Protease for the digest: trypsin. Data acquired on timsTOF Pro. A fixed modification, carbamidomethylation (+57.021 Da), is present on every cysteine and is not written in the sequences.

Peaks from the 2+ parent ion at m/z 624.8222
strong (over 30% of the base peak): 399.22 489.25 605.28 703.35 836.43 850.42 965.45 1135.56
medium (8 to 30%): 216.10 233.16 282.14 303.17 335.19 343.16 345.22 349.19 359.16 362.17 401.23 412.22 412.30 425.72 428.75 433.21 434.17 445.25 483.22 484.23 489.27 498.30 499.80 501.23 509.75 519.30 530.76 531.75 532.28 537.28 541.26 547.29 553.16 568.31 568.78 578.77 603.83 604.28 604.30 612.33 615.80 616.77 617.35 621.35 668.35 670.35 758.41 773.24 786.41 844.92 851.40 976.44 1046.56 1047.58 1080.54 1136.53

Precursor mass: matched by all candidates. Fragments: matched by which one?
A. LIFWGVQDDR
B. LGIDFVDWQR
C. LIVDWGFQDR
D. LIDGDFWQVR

Answer: B (LGIDFVDWQR). Matched b and y ions stand at 2 for A, 10 for B, 1 for C and 4 for D.

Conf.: 0.99
Fragment assignments:
  303.17 y2
  489.25 y3
  604.28 y4
  703.35 y5
  850.42 y6
  425.72 y6(2+)
  965.45 y7
  483.22 y7(2+)
  1135.56 y9
  399.22 b4
  530.76 y8-H2O(2+)
  362.17 internal-DFV
  433.21 internal-GIDF